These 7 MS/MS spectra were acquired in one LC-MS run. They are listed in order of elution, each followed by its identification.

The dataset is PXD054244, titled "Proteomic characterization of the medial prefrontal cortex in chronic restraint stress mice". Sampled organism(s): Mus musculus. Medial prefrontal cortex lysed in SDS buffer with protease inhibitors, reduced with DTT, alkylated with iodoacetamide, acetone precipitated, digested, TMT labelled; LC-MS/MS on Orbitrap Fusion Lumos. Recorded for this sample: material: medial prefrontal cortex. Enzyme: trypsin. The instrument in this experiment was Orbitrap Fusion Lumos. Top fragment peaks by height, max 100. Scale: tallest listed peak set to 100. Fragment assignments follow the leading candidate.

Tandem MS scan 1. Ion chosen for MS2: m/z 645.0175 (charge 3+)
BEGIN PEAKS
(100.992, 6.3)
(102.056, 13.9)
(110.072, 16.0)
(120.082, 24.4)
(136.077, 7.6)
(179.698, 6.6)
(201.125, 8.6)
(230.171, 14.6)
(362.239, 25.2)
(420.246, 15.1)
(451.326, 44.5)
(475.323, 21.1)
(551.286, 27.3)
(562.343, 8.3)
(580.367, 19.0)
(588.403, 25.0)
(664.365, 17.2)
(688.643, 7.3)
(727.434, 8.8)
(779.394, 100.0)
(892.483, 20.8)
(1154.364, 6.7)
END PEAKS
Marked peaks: y1 +K(tmtpro) 451.326; y2 +E 580.367; y3 +F 727.434; b1 +(tmtpro)-D 420.246; b2 +M 551.286; b3 +I 664.365; b4 +D 779.394; b5 +L 892.483; y2-H2O 562.343; E immonium 102.056; F immonium 120.082
Leading candidate: (tmtpro)-DMIDLEANFEK(tmtpro) (confidence 0.99)
Modifications: a TMTpro tag on the N-terminus and a TMTpro tag on K11; Elemental formula: C73[13C]14H139N15[15N]4O27S; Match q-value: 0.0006

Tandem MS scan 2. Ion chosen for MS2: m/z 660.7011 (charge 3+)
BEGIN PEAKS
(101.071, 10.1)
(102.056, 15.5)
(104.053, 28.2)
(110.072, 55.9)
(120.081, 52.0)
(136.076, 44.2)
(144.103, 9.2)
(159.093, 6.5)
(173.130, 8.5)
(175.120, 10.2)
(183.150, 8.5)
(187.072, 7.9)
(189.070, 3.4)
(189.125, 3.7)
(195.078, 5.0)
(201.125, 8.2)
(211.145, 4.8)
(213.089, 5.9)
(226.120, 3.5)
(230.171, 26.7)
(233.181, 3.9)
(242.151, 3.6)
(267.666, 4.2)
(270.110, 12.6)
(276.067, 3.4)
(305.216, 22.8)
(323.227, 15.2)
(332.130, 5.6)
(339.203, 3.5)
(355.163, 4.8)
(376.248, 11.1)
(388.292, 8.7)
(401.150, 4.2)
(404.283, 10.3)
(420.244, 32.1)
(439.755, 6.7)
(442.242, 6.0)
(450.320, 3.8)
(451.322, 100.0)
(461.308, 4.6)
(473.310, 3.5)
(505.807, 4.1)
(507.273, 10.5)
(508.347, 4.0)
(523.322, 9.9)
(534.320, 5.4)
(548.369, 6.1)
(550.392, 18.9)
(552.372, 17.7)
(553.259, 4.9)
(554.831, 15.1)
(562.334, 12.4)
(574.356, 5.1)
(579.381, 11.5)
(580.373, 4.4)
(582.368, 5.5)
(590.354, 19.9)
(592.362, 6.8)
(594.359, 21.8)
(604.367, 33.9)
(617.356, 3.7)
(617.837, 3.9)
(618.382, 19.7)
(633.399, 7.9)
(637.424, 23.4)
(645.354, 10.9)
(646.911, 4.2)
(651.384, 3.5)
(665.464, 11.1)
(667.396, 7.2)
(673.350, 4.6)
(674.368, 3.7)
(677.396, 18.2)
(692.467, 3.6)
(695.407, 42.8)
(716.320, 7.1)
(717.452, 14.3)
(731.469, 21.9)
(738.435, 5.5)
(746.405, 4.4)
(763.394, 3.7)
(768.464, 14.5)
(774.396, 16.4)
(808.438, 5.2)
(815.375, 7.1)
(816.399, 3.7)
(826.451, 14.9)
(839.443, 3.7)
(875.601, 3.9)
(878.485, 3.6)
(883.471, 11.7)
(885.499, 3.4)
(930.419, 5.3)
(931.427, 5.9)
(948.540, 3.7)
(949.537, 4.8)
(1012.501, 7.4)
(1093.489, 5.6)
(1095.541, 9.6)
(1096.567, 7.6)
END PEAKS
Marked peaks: y1 +K(tmtpro) 451.322; y2 +V 550.392; y3 +S 637.424; y4 +M 768.464; b2 +(tmtpro)-AF 523.322; b3 +A 594.359; b4 +T 695.407; b5 +M 826.451; b6 +G 883.471; b4-H2O 677.396; b5-H2O 808.438; b8-H2O 1095.541; E immonium 102.056; M immonium 104.053; F immonium 120.081; tag ion 305.216
Leading candidate: (tmtpro)-AFATMGETVMSVK(tmtpro) (confidence 0.99)
Modifications: a TMTpro tag on the N-terminus and a TMTpro tag on K13; Elemental formula: C75[13C]14H148N16[15N]4O25S2; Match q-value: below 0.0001
Looks chimeric with: (tmtpro)-VVDLM(ox)AYMASK(tmtpro)E, 3+, precursor 661.03. Ions: b3 618.382; y3 667.396; b4 731.469; y4 738.435; b6 949.537

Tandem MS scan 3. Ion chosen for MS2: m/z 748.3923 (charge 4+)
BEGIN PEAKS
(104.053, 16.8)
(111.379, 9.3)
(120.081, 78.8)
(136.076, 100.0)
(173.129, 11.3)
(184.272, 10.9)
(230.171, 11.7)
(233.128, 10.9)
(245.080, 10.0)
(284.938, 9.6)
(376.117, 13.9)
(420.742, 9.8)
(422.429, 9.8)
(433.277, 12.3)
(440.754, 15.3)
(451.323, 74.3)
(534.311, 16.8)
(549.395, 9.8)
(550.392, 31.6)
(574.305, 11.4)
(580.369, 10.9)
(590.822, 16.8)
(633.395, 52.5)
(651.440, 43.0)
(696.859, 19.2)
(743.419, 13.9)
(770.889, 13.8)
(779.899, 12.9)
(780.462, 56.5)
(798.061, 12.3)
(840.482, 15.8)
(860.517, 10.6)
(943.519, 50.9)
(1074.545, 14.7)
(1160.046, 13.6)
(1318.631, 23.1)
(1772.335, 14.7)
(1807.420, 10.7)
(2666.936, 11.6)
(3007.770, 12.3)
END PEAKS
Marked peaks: y1 +K(tmtpro) 451.323; y2 +E 580.369; y3 +Y 743.419; y4 +P 840.482; y4²⁺ 420.742; b5²⁺ 440.754; b7²⁺ +WN 590.822; b9-H2O²⁺ 696.859; b10-NH3²⁺ 770.889; F immonium 120.081; Y immonium 136.076
Leading candidate: (tmtpro)-NLNPHWNETFLFEGFPYEK(tmtpro) (confidence 0.90)
Modifications: a TMTpro tag on the N-terminus and a TMTpro tag on K19; Elemental formula: C130[13C]14H202N28[15N]4O37; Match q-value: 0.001

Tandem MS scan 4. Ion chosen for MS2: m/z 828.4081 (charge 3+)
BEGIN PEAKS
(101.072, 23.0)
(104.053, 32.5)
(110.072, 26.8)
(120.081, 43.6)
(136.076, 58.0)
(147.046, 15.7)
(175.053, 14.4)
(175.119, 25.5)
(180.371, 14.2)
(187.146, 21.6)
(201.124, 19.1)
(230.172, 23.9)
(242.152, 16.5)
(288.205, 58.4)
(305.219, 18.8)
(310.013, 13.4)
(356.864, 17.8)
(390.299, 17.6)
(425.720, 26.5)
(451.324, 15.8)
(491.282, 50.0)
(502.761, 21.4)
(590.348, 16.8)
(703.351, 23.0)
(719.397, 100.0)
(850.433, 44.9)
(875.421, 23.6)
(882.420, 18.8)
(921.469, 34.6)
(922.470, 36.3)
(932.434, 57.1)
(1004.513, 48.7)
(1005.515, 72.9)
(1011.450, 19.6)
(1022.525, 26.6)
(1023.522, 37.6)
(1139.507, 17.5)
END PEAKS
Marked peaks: y1 +R 175.119; y2 +L 288.205; y7 882.420; y8 +E 1011.450; y9 +Q 1139.507; b2 +(tmtpro)-AD 491.282; b4 +PD 703.351; b6 +GD 875.421; b7 +G 932.434; Q immonium 101.072; M immonium 104.053; F immonium 120.081
Leading candidate: (tmtpro)-ADPDGDGVLSLQEFSNMDLR (confidence 0.90)
Modifications: a TMTpro tag on the N-terminus; Elemental formula: C99[13C]7H168N26[15N]2O38S; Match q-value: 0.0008

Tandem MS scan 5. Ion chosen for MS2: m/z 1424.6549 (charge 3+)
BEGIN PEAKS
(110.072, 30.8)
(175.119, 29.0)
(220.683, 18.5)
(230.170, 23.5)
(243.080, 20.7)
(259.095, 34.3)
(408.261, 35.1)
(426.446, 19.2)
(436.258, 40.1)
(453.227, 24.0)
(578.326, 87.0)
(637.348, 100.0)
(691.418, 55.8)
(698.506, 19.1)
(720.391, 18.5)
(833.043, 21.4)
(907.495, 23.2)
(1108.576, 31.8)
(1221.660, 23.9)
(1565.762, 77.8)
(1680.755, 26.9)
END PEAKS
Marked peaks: y1 +R 175.119; y3 +MF 453.227; y5 +LA 637.348; y14 1565.762; y15 +D 1680.755; b1 +(tmtpro)-M 436.258; b3 +AA 578.326; b4 +I 691.418; b6 +SE 907.495; b8 +SN 1108.576; b9 +I 1221.660; a1 408.261; H immonium 110.072
Leading candidate: (tmtpro)-MAAISESNINLC(cam)GSHC(cam)GVSIGEDGPSQMALEDLAMFR (confidence 0.90)
Modifications: a TMTpro tag on the N-terminus, carbamidomethylation on C12 and carbamidomethylation on C16; Elemental formula: C171[13C]7H288N48[15N]2O61S5; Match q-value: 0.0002

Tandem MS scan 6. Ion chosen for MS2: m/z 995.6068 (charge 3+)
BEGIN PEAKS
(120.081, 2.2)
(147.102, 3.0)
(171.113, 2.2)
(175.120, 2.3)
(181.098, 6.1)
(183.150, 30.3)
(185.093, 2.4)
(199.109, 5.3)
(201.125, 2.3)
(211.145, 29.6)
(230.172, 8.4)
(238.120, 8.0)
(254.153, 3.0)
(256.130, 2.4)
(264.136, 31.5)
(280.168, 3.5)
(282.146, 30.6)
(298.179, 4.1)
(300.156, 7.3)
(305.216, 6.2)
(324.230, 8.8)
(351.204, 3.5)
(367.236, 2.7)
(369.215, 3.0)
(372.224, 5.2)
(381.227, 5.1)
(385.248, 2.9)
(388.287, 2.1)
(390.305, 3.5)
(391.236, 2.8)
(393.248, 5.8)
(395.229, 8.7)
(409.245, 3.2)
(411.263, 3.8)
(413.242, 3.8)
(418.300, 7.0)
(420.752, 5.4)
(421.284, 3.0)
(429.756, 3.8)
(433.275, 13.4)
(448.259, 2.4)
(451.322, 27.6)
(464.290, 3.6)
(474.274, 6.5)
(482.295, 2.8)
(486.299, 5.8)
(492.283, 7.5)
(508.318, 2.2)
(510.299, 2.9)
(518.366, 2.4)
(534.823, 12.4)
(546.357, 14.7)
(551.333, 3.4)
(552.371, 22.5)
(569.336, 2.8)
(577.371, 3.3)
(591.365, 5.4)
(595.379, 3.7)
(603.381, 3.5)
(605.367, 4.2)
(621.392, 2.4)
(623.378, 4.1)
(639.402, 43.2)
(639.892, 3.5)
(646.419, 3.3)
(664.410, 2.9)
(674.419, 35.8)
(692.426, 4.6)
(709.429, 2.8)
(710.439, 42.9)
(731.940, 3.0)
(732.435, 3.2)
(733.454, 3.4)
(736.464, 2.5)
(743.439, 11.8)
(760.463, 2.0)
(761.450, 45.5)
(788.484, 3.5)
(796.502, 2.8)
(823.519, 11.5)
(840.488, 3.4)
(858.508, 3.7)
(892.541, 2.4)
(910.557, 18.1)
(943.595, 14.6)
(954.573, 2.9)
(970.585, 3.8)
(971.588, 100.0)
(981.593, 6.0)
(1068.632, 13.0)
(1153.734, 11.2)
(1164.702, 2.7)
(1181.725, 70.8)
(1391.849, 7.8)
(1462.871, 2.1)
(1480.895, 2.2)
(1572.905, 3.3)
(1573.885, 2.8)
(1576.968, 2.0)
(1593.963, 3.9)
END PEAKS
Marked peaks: y1 +K(tmtpro) 451.322; y2 +T 552.371; y3 +S 639.402; y4 +A 710.439; y5 +I 823.519; y6 +S 910.557; y7 +A 981.593; y8²⁺ +S 534.823; y9²⁺ +L 591.365; y11 +PL 1391.849; b1 +(tmtpro)-Q 433.275; b2 +L 546.357; b3 +Q 674.419; b4 +S 761.450; b5 +P 858.508; b6 +L 971.588; b7 +P 1068.632; b8 +L 1181.725; b12 1593.963; y3-H2O 621.392; y4-H2O 692.426; y6-H2O 892.541; y7-H2O²⁺ 482.295; b4-H2O 743.439; b5-H2O 840.488; b8-NH3 1164.702; b11-H2O 1462.871; a2 518.366; a3 646.419; a4 733.454; a6 943.595; a8 1153.734; int(PT-CO) 171.113; int(PT-H2O) 181.098; int(PL-CO) 183.150; int(SP) 185.093; int(PT) 199.109; int(LS) 201.125; int(PL) 211.145; int(SPL-H2O) 280.168; int(PTT-H2O) 282.146; int(SPL) 298.179; int(PTT) 300.156; int(LPL) 324.230; int(LLSA) 385.248; int(SPLP) 395.229; int(PLPT) 409.245; int(PLLS) 411.263; int(LPTT) 413.242; int(PLPL) 421.284; int(PLLSAS) 569.336; int(PLPTTL) 623.378; tag ion 305.216
Leading candidate: (tmtpro)-QLQSPLPLPTTLPLLSASIASTK(tmtpro) (confidence 0.99)
Modifications: a TMTpro tag on the N-terminus and a TMTpro tag on K23; Elemental formula: C124[13C]14H236N28[15N]4O39; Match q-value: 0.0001

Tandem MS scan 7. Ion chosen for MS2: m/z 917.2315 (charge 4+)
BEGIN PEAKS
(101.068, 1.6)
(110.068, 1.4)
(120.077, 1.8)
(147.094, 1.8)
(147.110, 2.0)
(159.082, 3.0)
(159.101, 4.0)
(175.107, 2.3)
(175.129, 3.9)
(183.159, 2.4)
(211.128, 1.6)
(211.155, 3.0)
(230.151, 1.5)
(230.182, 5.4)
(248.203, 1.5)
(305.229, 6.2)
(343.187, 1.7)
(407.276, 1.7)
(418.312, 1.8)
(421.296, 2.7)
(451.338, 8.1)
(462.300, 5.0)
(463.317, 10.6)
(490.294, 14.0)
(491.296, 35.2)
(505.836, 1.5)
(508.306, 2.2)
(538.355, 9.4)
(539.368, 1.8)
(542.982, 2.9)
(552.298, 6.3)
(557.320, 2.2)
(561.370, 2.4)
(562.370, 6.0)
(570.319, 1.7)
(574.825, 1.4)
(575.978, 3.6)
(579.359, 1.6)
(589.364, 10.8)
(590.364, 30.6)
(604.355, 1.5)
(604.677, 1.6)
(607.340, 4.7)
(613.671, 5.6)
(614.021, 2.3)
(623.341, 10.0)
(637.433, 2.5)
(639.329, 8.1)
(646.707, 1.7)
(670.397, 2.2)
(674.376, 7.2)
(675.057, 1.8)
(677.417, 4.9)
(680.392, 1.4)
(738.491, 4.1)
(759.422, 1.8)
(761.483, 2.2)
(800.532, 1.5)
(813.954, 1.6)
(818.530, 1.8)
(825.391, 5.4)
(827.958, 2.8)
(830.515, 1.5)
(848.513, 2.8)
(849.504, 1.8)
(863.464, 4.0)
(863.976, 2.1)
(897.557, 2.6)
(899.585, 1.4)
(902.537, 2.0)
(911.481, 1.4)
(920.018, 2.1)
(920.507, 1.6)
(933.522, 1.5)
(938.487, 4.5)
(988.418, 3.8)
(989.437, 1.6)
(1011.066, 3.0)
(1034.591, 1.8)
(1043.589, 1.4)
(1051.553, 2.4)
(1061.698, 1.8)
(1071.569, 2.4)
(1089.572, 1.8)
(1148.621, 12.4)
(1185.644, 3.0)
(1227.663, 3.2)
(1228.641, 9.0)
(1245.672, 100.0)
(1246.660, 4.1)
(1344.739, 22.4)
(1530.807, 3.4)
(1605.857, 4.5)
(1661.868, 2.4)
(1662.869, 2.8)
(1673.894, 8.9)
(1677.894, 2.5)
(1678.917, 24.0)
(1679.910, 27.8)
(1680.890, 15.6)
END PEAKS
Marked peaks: y8 988.418; b3 +(tmtpro)-HDL 670.397; b10²⁺ 759.422; b11²⁺ +H 827.958; b11³⁺ 552.298; b12²⁺ +A 863.464; b12³⁺ 575.978; b13²⁺ +L 920.018; b13³⁺ 613.671; b14³⁺ +V 646.707; b15³⁺ +T 680.392; b27²⁺ 1680.890; b13-NH3²⁺ 911.481; b15-H2O²⁺ 1011.066
Leading candidate: (tmtpro)-HDLINQLQHNHALVTLVAENLATYMESMR (confidence 0.90)
Modifications: a TMTpro tag on the N-terminus; Elemental formula: C153[13C]7H258N44[15N]2O48S2; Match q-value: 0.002
Looks chimeric with: (tmtpro)-ETLLSWLQAQMQNPQPEK(tmtpro), 3+, precursor 917.17. Ions: y3 677.417; b5 848.513; y5 902.537; b6 1034.591